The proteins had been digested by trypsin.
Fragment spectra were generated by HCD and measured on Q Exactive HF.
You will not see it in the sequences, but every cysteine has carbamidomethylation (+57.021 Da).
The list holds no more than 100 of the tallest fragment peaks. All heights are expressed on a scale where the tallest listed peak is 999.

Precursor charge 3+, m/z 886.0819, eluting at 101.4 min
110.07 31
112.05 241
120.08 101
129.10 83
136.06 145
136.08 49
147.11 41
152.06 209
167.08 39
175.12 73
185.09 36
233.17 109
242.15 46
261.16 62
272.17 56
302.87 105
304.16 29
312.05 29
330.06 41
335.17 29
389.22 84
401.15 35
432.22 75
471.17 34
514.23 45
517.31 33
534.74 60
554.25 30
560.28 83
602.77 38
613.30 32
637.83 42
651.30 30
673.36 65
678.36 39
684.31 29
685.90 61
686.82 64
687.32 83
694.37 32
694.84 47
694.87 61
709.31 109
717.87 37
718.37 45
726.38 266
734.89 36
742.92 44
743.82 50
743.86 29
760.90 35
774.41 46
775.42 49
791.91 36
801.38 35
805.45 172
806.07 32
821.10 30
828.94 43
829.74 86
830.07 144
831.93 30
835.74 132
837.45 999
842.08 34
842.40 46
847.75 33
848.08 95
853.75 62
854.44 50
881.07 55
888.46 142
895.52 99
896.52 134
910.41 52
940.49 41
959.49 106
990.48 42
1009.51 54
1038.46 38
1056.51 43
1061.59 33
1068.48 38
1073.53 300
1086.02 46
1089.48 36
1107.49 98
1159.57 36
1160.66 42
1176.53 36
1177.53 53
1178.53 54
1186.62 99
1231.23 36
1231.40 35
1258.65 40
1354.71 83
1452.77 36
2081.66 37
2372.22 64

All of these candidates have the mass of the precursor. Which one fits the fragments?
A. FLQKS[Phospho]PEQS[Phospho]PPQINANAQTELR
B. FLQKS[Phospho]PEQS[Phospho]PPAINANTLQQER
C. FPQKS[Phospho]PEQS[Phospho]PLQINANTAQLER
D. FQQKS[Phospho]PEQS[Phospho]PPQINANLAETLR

Candidate B: FLQKS[Phospho]PEQS[Phospho]PPAINANTLQQER. The b and y ions that match come to 9 for A, 18 for B, 2 for C and 1 for D.

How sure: near certain, 99%
Labelled peaks: y(9) (1073.53), y(13)++ (726.38), y(7) (888.46), a(2) (233.17), y(8) (959.49), immonium F (120.08), y(10) (1186.62), b(9)-H3PO4 (1107.49), b(3) (389.22), y(4) (560.28), b(12)-H3PO4++ M+1 (687.32), y(12) (1354.71), y(3) (432.22), y(1) (175.12), y(5) (673.36), b(12)-H3PO4++ (686.82), b(2) (261.16), b(7) (910.41), y(6) (774.41), y(13)-NH3++ M+1 (718.37), y(9)-NH3 (1056.51), b(8)-H3PO4 (940.49), b(10)-H3PO4++ (602.77), b(8) (1038.46), y(13)-NH3++ (717.87), y(14)-NH3++ (801.38), y(14)-H3PO4++ (760.90), b(4) (517.31), b(9)-H3PO4++ (554.25), b(11)-H3PO4++ (651.30), b(5) (684.31), y(2) (304.16)